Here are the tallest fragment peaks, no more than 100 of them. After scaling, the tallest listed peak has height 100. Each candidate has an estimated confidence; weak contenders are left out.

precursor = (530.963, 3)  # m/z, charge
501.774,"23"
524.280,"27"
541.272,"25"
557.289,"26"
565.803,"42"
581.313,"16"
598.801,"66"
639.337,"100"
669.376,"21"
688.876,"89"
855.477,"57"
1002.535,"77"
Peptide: TLVFQFSVKHEQK
Confidence: 99%
Modified residues: none | Theoretical neutral mass: 1589.8566 Da | Bond coverage: 7 of 12 | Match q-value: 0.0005 | Precursor neutral mass: 1589.867 Da | Order taken from the database: T1-L2, S7-V8, H10-K13
Matched peaks:
- 501.774: y8++
- 541.272: y4
- 557.289: y9-NH3++
- 565.803: y9++
- 639.337: y10++
- 669.376: y5
- 688.876: y11++
- 855.477: y7
- 1002.535: y8

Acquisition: The sample is from Arabidopsis thaliana. Protein cleavage by trypsin. Measurements were performed with Q Exactive as the instrument.